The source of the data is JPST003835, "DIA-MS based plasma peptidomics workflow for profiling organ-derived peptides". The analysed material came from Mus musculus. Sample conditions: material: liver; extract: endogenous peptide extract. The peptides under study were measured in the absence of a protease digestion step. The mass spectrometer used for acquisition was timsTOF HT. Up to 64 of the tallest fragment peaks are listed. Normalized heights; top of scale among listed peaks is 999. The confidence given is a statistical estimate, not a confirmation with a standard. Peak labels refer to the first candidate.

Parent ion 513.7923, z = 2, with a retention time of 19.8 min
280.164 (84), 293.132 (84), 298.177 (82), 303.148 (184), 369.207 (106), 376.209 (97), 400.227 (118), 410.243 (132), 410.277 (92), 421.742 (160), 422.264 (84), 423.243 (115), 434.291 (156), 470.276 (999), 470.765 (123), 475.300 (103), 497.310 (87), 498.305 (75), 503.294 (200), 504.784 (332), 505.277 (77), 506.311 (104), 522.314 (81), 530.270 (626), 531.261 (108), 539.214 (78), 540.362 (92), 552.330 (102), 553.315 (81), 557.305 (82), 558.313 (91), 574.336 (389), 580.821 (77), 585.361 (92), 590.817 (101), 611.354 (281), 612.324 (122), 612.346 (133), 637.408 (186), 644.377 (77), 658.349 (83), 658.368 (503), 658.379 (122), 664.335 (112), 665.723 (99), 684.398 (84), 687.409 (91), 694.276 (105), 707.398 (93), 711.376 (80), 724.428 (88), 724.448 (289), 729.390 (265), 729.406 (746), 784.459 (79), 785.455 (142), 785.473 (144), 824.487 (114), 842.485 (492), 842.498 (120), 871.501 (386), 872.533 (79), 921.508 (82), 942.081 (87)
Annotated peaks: y_2 +FH 303.148; y_4 +NL 530.270; y_5 +K 658.368; y_6 +A 729.406; y_7 +L 842.485; y_7^2 421.742; y_8^2 +P 470.276; b_3 +SPL 298.177; b_4 +A 369.207; b_5 +K 497.310; b_6 +N 611.354; b_7 +L 724.428; b_8 +F 871.501; b_3-H2O 280.164; b_7-NH3 707.398; parent-H2O^2 504.784; parent-NH3^2 505.277; int PLAK 410.277; int PLAKNL 637.408
What it could be:
1. SPLAKNLFH [99%]
Modifications: none | Error: +4.1 ppm | Matched intensity: 52% | Bond coverage: 8 of 8 | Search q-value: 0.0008 | Measured neutral mass: 1025.570 Da